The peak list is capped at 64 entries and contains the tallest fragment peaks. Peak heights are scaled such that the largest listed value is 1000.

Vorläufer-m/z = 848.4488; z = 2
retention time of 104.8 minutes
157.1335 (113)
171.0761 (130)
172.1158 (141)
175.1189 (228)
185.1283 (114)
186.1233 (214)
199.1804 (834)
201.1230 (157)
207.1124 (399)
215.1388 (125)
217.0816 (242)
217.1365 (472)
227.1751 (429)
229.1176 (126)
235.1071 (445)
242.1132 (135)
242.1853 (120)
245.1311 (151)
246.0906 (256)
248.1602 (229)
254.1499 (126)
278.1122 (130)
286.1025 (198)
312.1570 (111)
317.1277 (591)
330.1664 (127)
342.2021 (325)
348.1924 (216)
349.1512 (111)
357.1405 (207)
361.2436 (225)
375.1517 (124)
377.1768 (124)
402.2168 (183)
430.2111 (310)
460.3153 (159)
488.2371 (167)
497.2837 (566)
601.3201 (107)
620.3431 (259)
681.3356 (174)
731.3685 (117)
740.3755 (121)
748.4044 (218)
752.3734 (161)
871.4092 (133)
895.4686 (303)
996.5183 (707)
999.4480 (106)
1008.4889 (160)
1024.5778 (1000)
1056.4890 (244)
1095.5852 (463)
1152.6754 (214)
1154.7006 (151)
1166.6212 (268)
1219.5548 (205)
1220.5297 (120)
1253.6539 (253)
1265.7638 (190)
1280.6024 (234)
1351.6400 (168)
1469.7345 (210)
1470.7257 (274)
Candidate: LLDTSAVTFQC[Carbamidomethyl]VLTK
Match confidence: secure, 99%
Mods: carbamidomethylation on C11
Formula: C75H126N18O24S
Precursor error: -4.9 ppm
Backbone bonds with an ion: 12 of 14
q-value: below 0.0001
Precursor neutral mass: 1694.883 Da
Annotation:
157.1335 (113) "unassigned"
171.0761 (130) "unassigned"
172.1158 (141) "unassigned"
175.1189 (228) "unassigned"
185.1283 (114) "unassigned"
186.1233 (214) "unassigned"
199.1804 (834) "a2"
201.1230 (157) "unassigned"
207.1124 (399) "unassigned"
215.1388 (125) "unassigned"
217.0816 (242) "unassigned"
217.1365 (472) "unassigned"
227.1751 (429) "b2"
229.1176 (126) "unassigned"
235.1071 (445) "unassigned"
242.1132 (135) "unassigned"
242.1853 (120) "unassigned"
245.1311 (151) "unassigned"
246.0906 (256) "unassigned"
248.1602 (229) "y2"
254.1499 (126) "unassigned"
278.1122 (130) "unassigned"
286.1025 (198) "unassigned"
312.1570 (111) "int LDT-H2O"
317.1277 (591) "unassigned"
330.1664 (127) "int LDT"
342.2021 (325) "b3"
348.1924 (216) "int VTF"
349.1512 (111) "unassigned"
357.1405 (207) "unassigned"
361.2436 (225) "y3"
375.1517 (124) "int DTSA"
377.1768 (124) "unassigned"
402.2168 (183) "unassigned"
430.2111 (310) "unassigned"
460.3153 (159) "y4"
488.2371 (167) "unassigned"
497.2837 (566) "unassigned"
601.3201 (107) "b6"
620.3431 (259) "y5"
681.3356 (174) "unassigned"
731.3685 (117) "y6-NH3"
740.3755 (121) "unassigned"
748.4044 (218) "y6"
752.3734 (161) "unassigned"
871.4092 (133) "unassigned"
895.4686 (303) "y7"
996.5183 (707) "y8"
999.4480 (106) "unassigned"
1008.4889 (160) "unassigned"
1024.5778 (1000) "unassigned"
1056.4890 (244) "unassigned"
1095.5852 (463) "y9"
1152.6754 (214) "unassigned"
1154.7006 (151) "unassigned"
1166.6212 (268) "y10"
1219.5548 (205) "b11-NH3"
1220.5297 (120) "unassigned"
1253.6539 (253) "y11"
1265.7638 (190) "unassigned"
1280.6024 (234) "unassigned"
1351.6400 (168) "unassigned"
1469.7345 (210) "y13"
1470.7257 (274) "y13 isotope"

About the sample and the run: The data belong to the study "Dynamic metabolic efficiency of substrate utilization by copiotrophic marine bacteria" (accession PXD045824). The study's record names Alteromonas macleodii and Ruegeria pomeroyi DSS-3. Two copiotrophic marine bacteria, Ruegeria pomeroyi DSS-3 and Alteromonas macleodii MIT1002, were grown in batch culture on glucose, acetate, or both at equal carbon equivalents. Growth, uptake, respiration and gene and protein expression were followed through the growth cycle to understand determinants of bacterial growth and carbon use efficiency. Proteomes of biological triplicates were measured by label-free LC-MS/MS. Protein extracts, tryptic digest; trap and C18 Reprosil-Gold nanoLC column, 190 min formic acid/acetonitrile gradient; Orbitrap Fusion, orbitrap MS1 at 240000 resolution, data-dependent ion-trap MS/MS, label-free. The sample: strain: DSS-3; material: cells; medium: glucose + acetate. The protease here was trypsin. Instrument used: Orbitrap Fusion.